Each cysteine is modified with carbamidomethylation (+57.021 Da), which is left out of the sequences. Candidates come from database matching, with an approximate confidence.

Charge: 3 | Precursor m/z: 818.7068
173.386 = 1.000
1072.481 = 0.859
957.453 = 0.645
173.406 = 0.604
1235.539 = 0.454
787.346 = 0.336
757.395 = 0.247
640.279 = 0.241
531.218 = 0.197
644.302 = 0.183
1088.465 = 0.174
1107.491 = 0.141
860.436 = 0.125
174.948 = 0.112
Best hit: MGDVQLIDSM(+15.99)LYDGLFCAFDK [90%]
Modifications: oxidation on M10
Formula: C108H164N24O35S3
Mass error: +1.3 ppm
Matched intensity: 63%
Species: Ferrimicrobium acidiphilum
Residues whose order the peaks leave open: M1-Q5, D8-L11, G14-L15, C17-K21
What each peak is: 640.279: y5, 787.346: y6 +F, 957.453: y8 +GL, 1072.481: y9 +D, 1235.539: y10 +Y, 531.218: b5, 644.302: b6 +L, 757.395: b7 +I, 1088.465: b10-H2O

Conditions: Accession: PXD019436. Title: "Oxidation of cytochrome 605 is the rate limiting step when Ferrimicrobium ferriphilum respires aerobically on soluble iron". Derived from Ferrimicrobium acidiphilum DSM 19497. Recorded for this sample: run type: fraction series; strain: DSM 19497; material: cells; fraction: basic reverse phase fraction 02. Peptides were generated by digestion with trypsin. Run on Orbitrap Fusion, fragmented with HCD.